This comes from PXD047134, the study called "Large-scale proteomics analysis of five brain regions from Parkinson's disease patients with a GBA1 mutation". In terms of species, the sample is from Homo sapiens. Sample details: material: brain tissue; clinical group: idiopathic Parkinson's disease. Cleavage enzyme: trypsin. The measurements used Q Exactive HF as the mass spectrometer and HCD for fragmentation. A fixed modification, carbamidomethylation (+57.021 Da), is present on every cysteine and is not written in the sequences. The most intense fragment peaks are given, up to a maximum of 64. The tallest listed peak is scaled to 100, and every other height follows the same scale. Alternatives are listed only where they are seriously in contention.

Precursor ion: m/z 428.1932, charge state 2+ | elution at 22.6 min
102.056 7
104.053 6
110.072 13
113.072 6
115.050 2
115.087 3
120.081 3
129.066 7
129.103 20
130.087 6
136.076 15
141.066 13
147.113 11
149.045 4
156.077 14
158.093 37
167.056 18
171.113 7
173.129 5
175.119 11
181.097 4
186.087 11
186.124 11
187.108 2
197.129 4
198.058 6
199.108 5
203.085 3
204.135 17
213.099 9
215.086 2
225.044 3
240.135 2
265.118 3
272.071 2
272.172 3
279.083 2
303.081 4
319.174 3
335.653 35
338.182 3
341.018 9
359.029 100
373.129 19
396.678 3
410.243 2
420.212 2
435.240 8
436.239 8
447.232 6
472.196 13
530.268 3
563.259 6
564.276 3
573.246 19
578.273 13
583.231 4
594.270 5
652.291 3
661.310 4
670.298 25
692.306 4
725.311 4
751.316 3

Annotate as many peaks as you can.
mz,ion
175.12,y(1) +R
670.30,y(5)
335.65,y(5)(2+)
186.09,b(2) +QG
652.29,y(5)-H2O
158.09,a(2)
104.05,imm(M)
120.08,imm(F)

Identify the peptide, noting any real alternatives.
QGSM[Oxidation]NFR
P(correct): 85%
Probably co-isolated: MM[Oxidation]MQSGR (2+, m/z 428.68): b(2) 279.08, y(3) 319.17, y(4) 447.23, y(5) 578.27, y(6) 725.31